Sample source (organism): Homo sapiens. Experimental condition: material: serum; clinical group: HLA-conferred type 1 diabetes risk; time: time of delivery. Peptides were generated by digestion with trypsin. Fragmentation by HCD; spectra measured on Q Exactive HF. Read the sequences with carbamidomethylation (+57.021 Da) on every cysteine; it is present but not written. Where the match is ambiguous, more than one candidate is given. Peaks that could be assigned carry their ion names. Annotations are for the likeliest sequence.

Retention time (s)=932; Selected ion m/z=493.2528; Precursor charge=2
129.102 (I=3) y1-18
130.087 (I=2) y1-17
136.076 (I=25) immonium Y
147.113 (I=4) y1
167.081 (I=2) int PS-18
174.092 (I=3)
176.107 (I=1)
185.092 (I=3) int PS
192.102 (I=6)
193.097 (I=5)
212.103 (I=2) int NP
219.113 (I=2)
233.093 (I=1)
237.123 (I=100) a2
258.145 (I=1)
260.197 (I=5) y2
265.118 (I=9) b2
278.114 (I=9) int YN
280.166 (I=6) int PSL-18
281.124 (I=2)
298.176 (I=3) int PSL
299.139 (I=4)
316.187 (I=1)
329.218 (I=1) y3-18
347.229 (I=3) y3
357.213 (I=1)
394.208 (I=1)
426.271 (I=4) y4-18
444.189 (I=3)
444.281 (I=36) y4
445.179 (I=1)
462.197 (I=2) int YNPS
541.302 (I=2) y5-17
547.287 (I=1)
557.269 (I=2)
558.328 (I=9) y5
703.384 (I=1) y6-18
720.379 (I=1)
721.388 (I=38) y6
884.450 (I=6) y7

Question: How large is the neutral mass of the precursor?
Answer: The calculation (m/z − 1.00728) × 2 returns 984.491 Da.

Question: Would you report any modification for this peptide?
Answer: None to report.

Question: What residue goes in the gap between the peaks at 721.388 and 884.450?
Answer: They sit 163.062 apart, and that matches tyrosine (Y) (residue mass 163.063).

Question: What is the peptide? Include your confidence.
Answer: TYYNPSLK [99%]

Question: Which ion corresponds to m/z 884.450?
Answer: Ion y7 is the peak at m/z 884.450: the last 7 residues (YYNPSLK), charge 1+.

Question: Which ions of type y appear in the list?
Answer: y1, y2, y3, y4, y5, y6 and y7.

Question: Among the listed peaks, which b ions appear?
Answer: b2.

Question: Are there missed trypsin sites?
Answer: None.